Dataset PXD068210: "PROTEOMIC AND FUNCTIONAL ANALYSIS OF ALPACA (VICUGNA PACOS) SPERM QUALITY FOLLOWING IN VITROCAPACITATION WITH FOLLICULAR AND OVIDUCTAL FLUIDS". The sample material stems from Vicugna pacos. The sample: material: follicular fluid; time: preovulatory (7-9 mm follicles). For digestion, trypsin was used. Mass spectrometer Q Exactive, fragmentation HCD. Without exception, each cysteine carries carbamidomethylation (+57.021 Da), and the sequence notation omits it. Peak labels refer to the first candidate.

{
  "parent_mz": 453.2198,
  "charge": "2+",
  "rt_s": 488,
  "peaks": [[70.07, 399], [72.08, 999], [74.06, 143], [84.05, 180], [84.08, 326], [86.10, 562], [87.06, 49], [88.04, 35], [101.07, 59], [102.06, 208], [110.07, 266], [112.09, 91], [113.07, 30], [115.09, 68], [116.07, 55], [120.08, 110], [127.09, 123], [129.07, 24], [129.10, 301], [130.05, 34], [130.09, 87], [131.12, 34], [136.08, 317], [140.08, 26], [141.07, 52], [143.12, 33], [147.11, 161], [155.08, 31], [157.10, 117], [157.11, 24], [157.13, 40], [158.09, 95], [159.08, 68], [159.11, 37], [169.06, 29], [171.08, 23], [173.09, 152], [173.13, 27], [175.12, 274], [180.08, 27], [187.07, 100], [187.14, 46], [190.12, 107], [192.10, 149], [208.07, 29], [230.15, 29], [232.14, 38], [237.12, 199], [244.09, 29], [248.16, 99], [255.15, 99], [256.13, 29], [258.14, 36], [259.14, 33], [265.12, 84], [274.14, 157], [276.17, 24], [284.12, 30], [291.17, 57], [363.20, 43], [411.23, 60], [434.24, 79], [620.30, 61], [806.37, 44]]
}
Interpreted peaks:
175.12  y(1) +R
276.17  y(2) +T
363.20  y(3) +S
434.24  y(4) +A
620.30  y(6) +GE
806.37  y(8) +GE
157.10  b(2) +VG
157.11  y(1)-H2O
158.09  y(1)-NH3
259.14  y(2)-NH3
129.10  a(2)
258.14  a(3)
244.09  int. GEG
72.08  imm. V
74.06  imm. T
84.05  imm. E-H2O
102.06  imm. E
112.09  imm. R-NH3
Assignment: VGEGEASTR
Est. probability: 99%
Other possibilities: none
Mods: none; Elemental formula: C35H60N12O16; Monoisotopic mass: 904.4250 Da; Backbone bonds with an ion: 7 of 8; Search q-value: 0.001; Source protein: Alpha-1B-glycoprotein isoform X1 (A1BG, A0A6J0B390); Position in protein: 443-451; Protein's organism: Vicugna pacos; Measured neutral mass: 904.425 Da; Order taken from the database: G4-E5